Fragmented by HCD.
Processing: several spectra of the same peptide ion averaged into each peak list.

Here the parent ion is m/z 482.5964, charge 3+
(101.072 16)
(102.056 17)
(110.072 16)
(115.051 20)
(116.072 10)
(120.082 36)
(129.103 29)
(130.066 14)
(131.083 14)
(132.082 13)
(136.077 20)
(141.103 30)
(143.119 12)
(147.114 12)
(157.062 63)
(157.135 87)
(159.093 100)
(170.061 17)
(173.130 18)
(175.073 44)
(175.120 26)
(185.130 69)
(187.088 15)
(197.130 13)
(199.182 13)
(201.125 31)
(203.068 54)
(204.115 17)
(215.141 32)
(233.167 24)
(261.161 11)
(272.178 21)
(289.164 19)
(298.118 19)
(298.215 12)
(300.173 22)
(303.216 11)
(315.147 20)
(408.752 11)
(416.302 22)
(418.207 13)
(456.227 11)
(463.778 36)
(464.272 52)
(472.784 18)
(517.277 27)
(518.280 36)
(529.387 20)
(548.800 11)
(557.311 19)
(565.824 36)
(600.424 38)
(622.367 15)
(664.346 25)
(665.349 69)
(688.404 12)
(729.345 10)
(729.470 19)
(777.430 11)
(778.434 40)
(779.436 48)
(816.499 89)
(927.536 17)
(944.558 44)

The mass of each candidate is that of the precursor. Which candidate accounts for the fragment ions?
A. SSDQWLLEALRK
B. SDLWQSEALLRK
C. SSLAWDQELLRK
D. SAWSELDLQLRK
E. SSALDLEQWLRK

B fits best. Matched b and y ion counts: 5 for A, 13 for B, 5 for C, 3 for D and 4 for E.

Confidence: 99%
Interpreted peaks:
101.07  imm Q
102.06  imm E
129.10  y(1)-H2O
147.11  y(1)
159.09  imm W
175.07  a(2)
203.07  b(2)
298.22  internal ALL
303.22  y(2)
408.75  y(7)++
416.30  y(3)
463.78  y(8)-H2O++
464.27  y(8)-NH3++
472.78  y(8)++
529.39  y(4)
557.31  y(9)-NH3++
565.82  y(9)++
600.42  y(5)
622.37  y(10)++
729.47  y(6)
816.50  y(7)
927.54  y(8)-NH3
944.56  y(8)